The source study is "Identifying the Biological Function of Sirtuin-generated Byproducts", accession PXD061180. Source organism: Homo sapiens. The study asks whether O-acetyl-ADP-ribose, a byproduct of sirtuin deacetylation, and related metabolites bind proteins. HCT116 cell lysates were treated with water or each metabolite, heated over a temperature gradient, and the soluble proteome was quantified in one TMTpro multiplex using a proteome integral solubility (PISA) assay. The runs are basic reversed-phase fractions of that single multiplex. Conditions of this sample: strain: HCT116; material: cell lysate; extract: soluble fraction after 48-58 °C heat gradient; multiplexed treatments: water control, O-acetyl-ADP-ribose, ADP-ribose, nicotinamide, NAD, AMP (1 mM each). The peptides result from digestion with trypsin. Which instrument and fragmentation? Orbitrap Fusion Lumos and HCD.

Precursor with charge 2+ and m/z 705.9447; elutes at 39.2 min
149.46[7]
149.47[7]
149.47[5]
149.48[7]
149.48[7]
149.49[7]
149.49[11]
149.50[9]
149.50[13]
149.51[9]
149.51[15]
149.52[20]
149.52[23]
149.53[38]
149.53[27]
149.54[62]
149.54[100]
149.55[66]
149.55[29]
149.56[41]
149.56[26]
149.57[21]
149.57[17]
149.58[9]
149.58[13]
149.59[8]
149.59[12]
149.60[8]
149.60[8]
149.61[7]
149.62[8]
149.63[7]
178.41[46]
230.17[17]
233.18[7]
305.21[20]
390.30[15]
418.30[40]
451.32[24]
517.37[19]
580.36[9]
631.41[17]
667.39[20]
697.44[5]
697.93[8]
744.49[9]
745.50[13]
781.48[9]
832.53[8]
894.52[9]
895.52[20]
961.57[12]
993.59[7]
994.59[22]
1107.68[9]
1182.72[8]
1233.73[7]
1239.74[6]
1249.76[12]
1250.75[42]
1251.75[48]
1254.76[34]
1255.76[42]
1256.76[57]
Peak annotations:
cleaved tag 305.21
a_1 390.30
b_1 418.30
y_1 451.32
b_2 517.37
y_2 580.36
b_3 631.41
y_3 667.39
b_4 744.49
y_5 894.52
y_6 993.59
Top candidate: [TMTpro]-LVNLSEK[TMTpro] - 0.75
Precursor neutral mass: 1409.875 Da